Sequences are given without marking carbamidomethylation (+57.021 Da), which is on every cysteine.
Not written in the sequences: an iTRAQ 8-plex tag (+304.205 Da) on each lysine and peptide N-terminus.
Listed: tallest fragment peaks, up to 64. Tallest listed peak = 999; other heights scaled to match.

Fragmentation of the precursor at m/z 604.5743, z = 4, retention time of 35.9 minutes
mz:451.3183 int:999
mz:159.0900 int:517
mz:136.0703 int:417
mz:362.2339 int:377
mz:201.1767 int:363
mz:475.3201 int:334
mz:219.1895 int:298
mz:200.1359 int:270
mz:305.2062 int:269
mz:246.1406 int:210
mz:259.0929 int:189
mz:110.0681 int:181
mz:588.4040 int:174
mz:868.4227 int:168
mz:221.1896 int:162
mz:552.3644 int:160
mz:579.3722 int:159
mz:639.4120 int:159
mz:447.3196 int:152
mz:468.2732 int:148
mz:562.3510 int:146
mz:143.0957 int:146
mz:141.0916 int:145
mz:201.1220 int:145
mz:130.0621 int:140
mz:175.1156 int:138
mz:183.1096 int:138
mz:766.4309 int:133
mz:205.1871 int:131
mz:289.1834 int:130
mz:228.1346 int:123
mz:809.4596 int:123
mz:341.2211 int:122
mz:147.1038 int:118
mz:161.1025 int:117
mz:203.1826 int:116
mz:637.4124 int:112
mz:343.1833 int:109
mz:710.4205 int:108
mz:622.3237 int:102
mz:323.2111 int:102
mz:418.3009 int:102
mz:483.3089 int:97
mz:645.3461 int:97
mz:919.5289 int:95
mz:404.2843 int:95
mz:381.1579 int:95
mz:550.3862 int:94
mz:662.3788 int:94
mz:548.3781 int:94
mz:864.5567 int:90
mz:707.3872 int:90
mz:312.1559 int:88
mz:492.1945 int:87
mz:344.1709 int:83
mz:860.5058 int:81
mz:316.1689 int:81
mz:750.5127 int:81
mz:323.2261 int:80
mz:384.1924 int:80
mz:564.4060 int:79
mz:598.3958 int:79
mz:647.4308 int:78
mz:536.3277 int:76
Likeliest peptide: GILESDEELWNDASTK
Chance of being right: 0.90
Alternatives: none in contention
Mods: only the fixed ones
Monoisotopic mass: 2414.2427 Da
Backbone bonds with an ion: 5 of 15
Measured neutral mass: 2414.268 Da
Stretches of unproven order: E4-S14
Labelled peaks: 451.3183 [y1] | 159.0900 [Imm-W] | 362.2339 [b1] | 475.3201 [b2] | 588.4040 [b3] | 552.3644 [y2] | 447.3196 [a2]

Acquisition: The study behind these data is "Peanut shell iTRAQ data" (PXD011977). Biological source: Arachis hypogaea. The sample: run type: fraction series; material: shell; extract: high-pH reversed-phase peptide fraction; itraq channels: mixed treatment conditions. The protease here was trypsin. Run on TripleTOF 5600.